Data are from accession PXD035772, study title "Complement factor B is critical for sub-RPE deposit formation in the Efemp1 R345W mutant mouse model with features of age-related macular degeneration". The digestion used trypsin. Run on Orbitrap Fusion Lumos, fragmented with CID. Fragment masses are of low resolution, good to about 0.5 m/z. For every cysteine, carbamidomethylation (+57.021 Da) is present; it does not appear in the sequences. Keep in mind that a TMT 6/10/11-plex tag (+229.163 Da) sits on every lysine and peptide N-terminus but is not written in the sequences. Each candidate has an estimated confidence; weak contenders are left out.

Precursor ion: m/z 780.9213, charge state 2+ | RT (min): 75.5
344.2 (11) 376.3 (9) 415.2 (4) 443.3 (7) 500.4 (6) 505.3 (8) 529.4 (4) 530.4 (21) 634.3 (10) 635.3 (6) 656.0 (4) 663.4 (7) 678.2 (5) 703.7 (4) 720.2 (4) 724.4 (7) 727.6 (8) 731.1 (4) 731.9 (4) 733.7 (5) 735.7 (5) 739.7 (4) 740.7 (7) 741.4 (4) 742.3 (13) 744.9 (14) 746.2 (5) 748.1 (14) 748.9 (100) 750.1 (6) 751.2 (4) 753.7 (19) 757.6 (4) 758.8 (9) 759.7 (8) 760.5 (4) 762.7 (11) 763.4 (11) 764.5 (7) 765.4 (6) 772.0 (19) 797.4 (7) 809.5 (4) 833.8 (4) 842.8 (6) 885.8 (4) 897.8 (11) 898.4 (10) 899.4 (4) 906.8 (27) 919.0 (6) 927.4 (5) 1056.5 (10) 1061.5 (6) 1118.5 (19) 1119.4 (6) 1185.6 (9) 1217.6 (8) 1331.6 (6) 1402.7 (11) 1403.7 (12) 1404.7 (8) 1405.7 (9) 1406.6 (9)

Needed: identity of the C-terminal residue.
Lysine (K)

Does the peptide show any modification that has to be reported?
Negative.

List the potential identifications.
1. NVGYTYEEK | firm

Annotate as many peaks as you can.
b1 at 344.2, y1 at 376.3, a2 at 415.2, b2 at 443.3, b3 at 500.4, y2 at 505.3, y3 at 634.3, b4 at 663.4, precursor-H2O²⁺ at 772.0, y4 at 797.4, y5 at 898.4, y5 iso1 at 899.4, b6 at 927.4, b7 at 1056.5, y6 at 1061.5, y7 at 1118.5, y7 iso1 at 1119.4, b8 at 1185.6, y8 at 1217.6

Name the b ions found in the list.
b1, b2, b3, b4, b6, b7 and b8.

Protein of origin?
Sp110 nuclear body protein (Sp110, Q8BVK9), residues 105 to 113; it is shared, with other genes numbering 1.